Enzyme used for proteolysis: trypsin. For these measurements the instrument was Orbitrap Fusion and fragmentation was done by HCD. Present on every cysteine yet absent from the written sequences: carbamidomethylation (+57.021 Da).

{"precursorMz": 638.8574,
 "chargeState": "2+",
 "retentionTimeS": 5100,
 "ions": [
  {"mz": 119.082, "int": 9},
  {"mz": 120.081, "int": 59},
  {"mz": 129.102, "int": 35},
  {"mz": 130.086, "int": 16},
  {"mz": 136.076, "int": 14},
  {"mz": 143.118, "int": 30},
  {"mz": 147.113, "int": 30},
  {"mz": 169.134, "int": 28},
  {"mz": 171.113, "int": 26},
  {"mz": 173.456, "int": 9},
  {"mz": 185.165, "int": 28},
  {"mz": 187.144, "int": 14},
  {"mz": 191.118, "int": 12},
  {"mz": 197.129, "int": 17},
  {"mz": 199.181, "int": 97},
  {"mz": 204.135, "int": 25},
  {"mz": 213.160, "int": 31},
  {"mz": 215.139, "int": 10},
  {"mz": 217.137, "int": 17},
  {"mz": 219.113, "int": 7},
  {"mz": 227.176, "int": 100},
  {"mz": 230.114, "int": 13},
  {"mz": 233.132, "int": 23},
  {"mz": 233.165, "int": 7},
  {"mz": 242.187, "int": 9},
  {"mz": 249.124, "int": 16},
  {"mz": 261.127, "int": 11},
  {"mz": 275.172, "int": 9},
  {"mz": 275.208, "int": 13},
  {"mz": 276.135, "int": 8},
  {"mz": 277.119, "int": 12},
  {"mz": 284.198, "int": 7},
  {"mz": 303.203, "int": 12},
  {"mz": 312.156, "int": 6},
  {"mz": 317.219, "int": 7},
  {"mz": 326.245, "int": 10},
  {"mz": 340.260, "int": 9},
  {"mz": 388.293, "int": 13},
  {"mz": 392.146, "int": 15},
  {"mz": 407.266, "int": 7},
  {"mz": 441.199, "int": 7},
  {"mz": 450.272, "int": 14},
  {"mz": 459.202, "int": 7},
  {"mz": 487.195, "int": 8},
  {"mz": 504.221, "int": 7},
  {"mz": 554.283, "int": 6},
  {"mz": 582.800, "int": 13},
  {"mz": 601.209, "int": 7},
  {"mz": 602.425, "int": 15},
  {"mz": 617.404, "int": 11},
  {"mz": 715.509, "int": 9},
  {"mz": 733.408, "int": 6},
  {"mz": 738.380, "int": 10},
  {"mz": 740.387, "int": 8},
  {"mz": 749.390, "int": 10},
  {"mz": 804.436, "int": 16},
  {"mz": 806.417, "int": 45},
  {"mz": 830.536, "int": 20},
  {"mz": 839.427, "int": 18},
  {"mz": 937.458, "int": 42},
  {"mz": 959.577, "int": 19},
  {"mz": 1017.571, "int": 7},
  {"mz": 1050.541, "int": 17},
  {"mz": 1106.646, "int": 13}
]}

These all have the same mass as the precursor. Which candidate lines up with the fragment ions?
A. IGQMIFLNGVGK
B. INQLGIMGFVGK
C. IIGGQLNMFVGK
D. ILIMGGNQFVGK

D, sequence ILIMGGNQFVGK. Counting the matched b and y ions gives 4 for A, 4 for B, 7 for C and 10 for D.

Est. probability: 99%
Identified fragments: y1 (147.113), y2 (204.135), y3 (303.203), y4 (450.272), y7 (749.390), y8 (806.417), y9 (937.458), y10 (1050.541), b2 (227.176), b3 (340.260), y1-H2O (129.102), y1-NH3 (130.086), a2 (199.181), internal-QF (276.135), imm(F) (120.081)
Likely co-fragmented peptide: VAFEDITILKK, 2+, precursor 638.88. Ions: b2 (171.113), y2 (275.208), y3 (388.293), y5 (602.425), y6 (715.509), y7 (830.536), y8 (959.577), y9 (1106.646)